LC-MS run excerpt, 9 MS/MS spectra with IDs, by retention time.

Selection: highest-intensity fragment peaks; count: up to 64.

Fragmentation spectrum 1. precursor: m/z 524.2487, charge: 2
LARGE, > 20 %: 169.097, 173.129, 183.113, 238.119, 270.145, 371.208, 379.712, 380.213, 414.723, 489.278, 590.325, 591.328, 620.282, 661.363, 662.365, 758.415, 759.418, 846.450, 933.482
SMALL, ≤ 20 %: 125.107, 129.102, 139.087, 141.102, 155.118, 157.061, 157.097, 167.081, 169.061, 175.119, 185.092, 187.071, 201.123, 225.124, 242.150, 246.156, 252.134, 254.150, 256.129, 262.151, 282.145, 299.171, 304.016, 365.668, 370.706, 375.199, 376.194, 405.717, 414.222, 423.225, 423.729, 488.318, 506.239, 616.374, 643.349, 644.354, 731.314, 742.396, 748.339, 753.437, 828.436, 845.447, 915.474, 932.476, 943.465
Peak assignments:
175.119	y(1)+ +R
246.156	y(2)+ +A
375.199	y(3)+ +E
506.239	y(4)+ +M
620.282	y(5)+ +N
748.339	y(6)+ +Q
187.071	b(2)+ +EG
731.314	y(6)-NH3+
365.668	y(6)-H2O++
169.061	b(2)-H2O+
282.145	b(3)-H2O+
Shortlist:
#1 EGLQNMEAR 90%
Bonds covered: 7 of 8
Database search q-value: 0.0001
Order not shown by the fragments: E1-G2
Probable second peptide in the scan: LSSPATLNSR [z=2] - b(2)+ 201.123, y(2)+ 262.151, y(3)+ 376.194, y(4)+ 489.278, y(5)+ 590.325, y(6)+ 661.363, y(7)+ 758.415, y(8)+ 845.447, y(9)+ 932.476

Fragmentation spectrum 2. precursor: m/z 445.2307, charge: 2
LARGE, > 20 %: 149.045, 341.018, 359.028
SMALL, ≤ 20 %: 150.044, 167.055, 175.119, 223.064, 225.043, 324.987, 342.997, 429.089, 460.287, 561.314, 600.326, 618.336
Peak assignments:
175.119	y(1)+ +R
561.314	y(4)+ +TWV
618.336	y(5)+ +G
600.326	y(5)-H2O+
Shortlist:
#1 GDVGTWVR 90%
Bonds covered: 3 of 7
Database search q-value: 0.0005
Order not shown by the fragments: G1-V3, T5-V7

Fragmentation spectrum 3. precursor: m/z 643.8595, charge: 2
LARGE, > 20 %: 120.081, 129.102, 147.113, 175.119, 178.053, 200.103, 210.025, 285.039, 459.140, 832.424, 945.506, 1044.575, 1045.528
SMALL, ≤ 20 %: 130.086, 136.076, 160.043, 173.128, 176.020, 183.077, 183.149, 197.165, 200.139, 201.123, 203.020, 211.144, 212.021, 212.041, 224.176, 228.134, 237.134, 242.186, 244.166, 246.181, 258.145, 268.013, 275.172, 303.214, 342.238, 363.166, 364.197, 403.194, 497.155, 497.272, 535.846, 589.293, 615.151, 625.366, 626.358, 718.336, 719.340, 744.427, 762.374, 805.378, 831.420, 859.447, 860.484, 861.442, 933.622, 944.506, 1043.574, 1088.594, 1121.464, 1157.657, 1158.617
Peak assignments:
147.113	y(1)+ +K
246.181	y(2)+ +V
744.427	y(6)+
859.447	y(7)+ +D
1045.528	y(8)+ +W
1158.617	y(9)+ +L
242.186	b(2)+ +KL
129.102	y(1)-H2O+
130.086	y(1)-NH3+
364.197	y(6)-NH3++
224.176	b(2)-H2O+
Shortlist:
#1 KLWDLEQQVK 90%
Bonds covered: 6 of 9
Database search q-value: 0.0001
Order not shown by the fragments: L5-Q8

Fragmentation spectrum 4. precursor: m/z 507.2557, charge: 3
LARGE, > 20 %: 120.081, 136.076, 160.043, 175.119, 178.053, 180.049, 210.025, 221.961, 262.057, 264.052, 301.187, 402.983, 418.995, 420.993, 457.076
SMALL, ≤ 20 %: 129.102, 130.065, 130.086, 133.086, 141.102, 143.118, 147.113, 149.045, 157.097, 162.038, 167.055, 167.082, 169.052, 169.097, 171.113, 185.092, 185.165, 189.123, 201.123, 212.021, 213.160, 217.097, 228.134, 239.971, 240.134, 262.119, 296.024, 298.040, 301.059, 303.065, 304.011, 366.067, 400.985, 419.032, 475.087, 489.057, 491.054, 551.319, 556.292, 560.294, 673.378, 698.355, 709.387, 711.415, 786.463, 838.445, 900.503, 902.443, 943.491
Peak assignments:
175.119	y(1)+ +R
709.387	y(5)+
943.491	y(7)+ +AY
556.292	y(9)++ +PA
262.119	b(2)+ +FN
120.081	immonium F
136.076	immonium Y
Shortlist:
#1 FNFPAAYFIHHR 90%
Bonds covered: 5 of 11
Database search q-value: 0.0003
Order not shown by the fragments: F1-N2, P4-A5, A6-Y7, F8-H11

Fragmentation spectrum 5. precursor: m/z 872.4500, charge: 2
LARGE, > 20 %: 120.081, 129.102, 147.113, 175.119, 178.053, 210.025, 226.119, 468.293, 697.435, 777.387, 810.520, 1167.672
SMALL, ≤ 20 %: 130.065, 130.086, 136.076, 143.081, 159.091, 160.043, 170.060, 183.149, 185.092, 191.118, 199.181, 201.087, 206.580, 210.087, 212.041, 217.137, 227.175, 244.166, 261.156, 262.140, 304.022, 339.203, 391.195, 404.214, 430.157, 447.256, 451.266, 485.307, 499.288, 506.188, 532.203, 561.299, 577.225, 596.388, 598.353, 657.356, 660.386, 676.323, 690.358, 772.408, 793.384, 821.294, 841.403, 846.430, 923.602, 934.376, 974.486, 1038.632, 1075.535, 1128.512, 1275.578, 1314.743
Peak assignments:
175.119	y(1)+ +R
468.293	y(4)+ +PPV
596.388	y(5)+ +K
697.435	y(6)+ +T
810.520	y(7)+ +I
923.602	y(8)+ +I
1038.632	y(9)+ +D
1167.672	y(10)+ +E
1314.743	y(11)+ +F
772.408	y(13)++ +DN
201.087	b(2)+ +AE
430.157	b(4)+ +DN
577.225	b(5)+ +F
821.294	b(7)+ +ED
934.376	b(8)+ +I
451.266	y(4)-NH3+
506.188	internal-EDNF
120.081	immonium F
Shortlist:
#1 AEDNFEDIITKPPVR 99%
Bonds covered: 10 of 14
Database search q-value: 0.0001
Order not shown by the fragments: A1-E2, D3-N4, P12-V14

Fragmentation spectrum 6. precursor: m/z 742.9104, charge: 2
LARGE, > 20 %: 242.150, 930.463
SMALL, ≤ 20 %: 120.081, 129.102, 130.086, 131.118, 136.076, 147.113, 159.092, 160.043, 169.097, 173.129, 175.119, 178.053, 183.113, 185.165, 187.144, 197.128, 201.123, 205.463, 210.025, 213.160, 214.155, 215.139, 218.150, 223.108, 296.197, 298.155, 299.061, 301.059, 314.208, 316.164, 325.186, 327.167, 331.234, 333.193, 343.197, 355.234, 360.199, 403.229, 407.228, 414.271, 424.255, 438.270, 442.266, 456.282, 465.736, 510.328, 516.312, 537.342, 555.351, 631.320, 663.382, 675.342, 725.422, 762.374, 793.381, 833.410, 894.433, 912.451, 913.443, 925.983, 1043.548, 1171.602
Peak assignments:
175.119	y(1)+ +R
360.199	y(3)+ +AN
675.342	y(6)+ +SLD
762.374	y(7)+ +S
833.410	y(8)+ +A
930.463	y(9)+ +P
465.736	y(9)++
1043.548	y(10)+ +I
1171.602	y(11)+ +Q
201.123	b(2)+ +VT
314.208	b(3)+ +L
442.266	b(4)+ +Q
555.351	b(5)+ +I
912.451	y(9)-H2O+
913.443	y(9)-NH3+
183.113	b(2)-H2O+
296.197	b(3)-H2O+
424.255	b(4)-H2O+
537.342	b(5)-H2O+
173.129	a(2)+
414.271	a(4)+
169.097	internal-PA
187.144	internal-TL-CO
197.128	internal-TL-H2O
214.155	internal-LQ-CO
215.139	internal-TL
242.150	internal-LQ
325.186	internal-TLQ-H2O
343.197	internal-TLQ
355.234	internal-LQI
456.282	internal-TLQI
Shortlist:
#1 VTLQIPASSLDANR 99%
Bonds covered: 9 of 13
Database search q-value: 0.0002
Order not shown by the fragments: V1-T2, S9-D11, A12-N13

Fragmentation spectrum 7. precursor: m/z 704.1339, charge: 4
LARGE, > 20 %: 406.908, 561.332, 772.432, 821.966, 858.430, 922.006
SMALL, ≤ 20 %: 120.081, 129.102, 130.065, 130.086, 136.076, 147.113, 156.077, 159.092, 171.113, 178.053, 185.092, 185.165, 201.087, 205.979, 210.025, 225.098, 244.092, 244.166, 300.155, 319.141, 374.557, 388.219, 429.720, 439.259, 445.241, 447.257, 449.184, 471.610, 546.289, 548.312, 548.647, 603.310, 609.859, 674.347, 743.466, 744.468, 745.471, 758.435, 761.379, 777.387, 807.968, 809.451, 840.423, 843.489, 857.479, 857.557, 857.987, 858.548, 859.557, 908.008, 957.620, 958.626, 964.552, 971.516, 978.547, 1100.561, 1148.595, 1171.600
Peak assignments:
147.113	y(1)+ +K
388.219	y(4)+ +PGS
445.241	y(5)+ +G
546.289	y(6)+ +T
603.310	y(7)+ +G
674.347	y(8)+ +A
761.379	y(9)+ +S
858.430	y(10)+ +P
429.720	y(10)++
971.516	y(11)+ +I
1100.561	y(12)+ +E
1171.600	y(13)+ +A
561.332	b(10)++
374.557	b(10)+++
609.859	b(11)++ +P
406.908	b(11)+++
439.259	b(12)+++ +P
471.610	b(13)+++ +P
772.432	b(14)++ +M
821.966	b(15)++ +V
548.312	b(15)+++
857.479	b(16)++ +A
922.006	b(17)++ +E
978.547	b(18)++ +I
129.102	y(1)-H2O+
130.086	y(1)-NH3+
840.423	y(10)-H2O+
171.113	internal-VA
185.092	internal-PS
201.087	internal-AE
300.155	internal-VAE
120.081	immonium F
548.647	b(15)+++ isotope
857.987	b(16)++ isotope
Shortlist:
#1 RFIPRPPSVAPPPMVAEIPSAGTGPGSK 99%
Bonds covered: 16 of 27
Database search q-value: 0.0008
Order not shown by the fragments: R1-A10, P25-S27

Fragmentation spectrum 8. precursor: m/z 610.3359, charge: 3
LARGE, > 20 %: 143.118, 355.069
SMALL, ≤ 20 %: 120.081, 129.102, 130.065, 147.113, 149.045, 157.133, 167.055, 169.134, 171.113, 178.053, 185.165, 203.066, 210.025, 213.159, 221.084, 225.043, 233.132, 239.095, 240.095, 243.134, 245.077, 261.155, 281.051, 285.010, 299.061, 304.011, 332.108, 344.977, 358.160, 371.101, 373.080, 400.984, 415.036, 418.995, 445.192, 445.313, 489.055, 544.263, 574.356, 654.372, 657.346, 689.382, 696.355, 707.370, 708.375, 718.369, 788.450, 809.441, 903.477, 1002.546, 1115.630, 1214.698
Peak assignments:
147.113	y(1)+ +K
445.313	y(4)+ +GKL
574.356	y(5)+ +E
689.382	y(6)+ +D
788.450	y(7)+ +V
903.477	y(8)+ +D
1002.546	y(9)+ +V
1115.630	y(10)+ +L
1214.698	y(11)+ +V
171.113	b(2)+ +GL
129.102	y(1)-H2O+
696.355	b(7)-H2O+
809.441	b(8)-H2O+
143.118	a(2)+
332.108	internal-SDE
358.160	internal-DEL
445.192	internal-LSDE
Shortlist:
#1 GLSDELVLVDVDEGKLK 99%
Bonds covered: 10 of 16
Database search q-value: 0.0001
Order not shown by the fragments: G1-L2, S3-L6, G14-L16

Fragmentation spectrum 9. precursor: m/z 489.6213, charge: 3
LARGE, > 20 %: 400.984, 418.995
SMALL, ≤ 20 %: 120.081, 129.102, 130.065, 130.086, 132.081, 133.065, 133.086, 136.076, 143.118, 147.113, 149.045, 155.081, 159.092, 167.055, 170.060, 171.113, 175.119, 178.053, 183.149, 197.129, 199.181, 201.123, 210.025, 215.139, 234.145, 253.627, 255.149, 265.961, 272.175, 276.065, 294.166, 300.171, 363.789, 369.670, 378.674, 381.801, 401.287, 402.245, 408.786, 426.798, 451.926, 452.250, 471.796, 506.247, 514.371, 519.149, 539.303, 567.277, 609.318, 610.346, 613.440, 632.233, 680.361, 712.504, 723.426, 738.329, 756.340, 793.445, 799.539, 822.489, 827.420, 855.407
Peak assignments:
175.119	y(1)+ +R
402.245	y(3)+ +LN
539.303	y(4)+ +H
610.346	y(5)+ +A
723.426	y(6)+ +L
822.489	y(7)+ +V
451.926	y(12)+++
183.149	a(2)+
136.076	immonium Y
Shortlist:
#1 LPGITYVLAHLNR 90%
Bonds covered: 7 of 12
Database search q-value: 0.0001
Order not shown by the fragments: P2-Y6, L11-N12
Probable second peptide in the scan: RHPDYSVVLLLR [z=3] - b(2)+ 294.166, y(3)+ 401.287, b(4)+ 506.247, y(4)+ 514.371, y(5)+ 613.440, y(6)+ 712.504, b(6)+ 756.340, y(7)+ 799.539, b(7)+ 855.407

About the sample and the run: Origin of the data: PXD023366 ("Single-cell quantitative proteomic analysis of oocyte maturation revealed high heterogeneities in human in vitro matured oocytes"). The sample was prepared from Homo sapiens. Recorded for this sample: material: oocyte (single cell); time: metaphase II; treatment: in vitro maturation. The digesting enzyme was trypsin. Setup: Q Exactive HF, HCD.